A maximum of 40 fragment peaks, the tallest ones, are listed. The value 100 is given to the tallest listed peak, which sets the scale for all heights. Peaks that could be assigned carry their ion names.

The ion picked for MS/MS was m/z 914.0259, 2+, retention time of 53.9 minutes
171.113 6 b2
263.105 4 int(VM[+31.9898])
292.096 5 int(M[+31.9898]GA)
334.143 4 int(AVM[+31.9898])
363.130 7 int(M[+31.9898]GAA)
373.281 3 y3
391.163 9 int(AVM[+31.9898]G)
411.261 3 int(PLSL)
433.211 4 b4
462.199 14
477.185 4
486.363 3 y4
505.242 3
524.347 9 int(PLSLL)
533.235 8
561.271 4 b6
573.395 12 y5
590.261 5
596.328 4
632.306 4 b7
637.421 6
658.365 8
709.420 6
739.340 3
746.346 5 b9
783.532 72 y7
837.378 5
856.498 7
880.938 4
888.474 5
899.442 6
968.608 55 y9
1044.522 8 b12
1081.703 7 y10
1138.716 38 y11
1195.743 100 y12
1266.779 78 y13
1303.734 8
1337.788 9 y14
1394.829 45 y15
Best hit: VAVM[+31.9898]GAAGGIGQPLSLLLK
Assignment confidence: good, 90%
Also possible: n/a
Mods: dioxidation on M4
Theoretical neutral mass: 1826.0336 Da
Error: +2.0 ppm
Matched intensity: 84%
Backbone bonds with an ion: 12 of 18
Observed mass: 1826.037 Da

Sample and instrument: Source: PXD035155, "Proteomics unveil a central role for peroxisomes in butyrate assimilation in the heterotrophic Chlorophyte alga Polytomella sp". organism=Polytomella sp. SAG 198.80. Sample details: strain: SAG 198.80; material: cells; medium: HBP medium with butyrate (1 gC/L); time: exponential growth phase. Proteins were cut into peptides with trypsin. What were the spectra measured on? Q Exactive HF.